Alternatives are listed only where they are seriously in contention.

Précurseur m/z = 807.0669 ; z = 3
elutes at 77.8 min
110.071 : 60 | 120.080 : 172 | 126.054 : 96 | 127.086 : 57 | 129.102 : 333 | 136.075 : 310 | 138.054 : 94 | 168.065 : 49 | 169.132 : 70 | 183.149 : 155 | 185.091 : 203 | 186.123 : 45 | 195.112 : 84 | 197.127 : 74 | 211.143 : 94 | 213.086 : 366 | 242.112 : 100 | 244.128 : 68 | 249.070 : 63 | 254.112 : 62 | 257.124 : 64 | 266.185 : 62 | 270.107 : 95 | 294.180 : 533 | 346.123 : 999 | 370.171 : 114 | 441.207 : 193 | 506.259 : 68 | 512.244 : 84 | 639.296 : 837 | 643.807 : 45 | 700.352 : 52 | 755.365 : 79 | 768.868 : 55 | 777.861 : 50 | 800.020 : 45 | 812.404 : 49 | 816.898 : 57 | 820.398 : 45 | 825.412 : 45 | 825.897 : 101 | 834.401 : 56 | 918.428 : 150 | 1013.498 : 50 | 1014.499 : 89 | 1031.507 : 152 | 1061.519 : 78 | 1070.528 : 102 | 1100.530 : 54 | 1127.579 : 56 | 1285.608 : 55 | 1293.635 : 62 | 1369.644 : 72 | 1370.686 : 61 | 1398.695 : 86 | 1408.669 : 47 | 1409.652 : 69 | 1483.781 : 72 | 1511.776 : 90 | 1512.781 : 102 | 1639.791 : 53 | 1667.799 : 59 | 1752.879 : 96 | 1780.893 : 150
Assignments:
y2 +DD 249.070
y3 +P 346.123
y6 +PPV 639.296
b3 +GPD 270.107
b13 1369.644
b15 2+ +AN 777.861
b16 +L 1667.799
b16 2+ 834.401
b17 +I 1780.893
b16-NH3 2+ 825.897
a2 127.086
a3 242.112
a16 1639.791
a17 1752.879
int(PPV) 294.180
int(PPVPD) 506.259
immonium F 120.080
Putative peptide: GPDPSSPAFRIEDANLIPPVPDD
Chance of being right: 90%
PTMs: none | Molecular formula: C107H163N27O37 | Taxon: Homo sapiens | Measured neutral mass: 2418.179 Da | Stretches of unproven order: G1-D3, P4-D13, A14-N15, P18-V20

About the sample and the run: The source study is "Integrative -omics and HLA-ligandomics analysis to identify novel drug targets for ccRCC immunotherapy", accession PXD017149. Species: Homo sapiens. Experimental condition: material: tumor tissue; clinical group: clear cell renal cell carcinoma; extract: HLA class II peptides (Tü39 and L243 immunoprecipitation). The workflow contained no protease digestion step. The peptide ions were fragmented by HCD; the mass spectrometer was LTQ Orbitrap.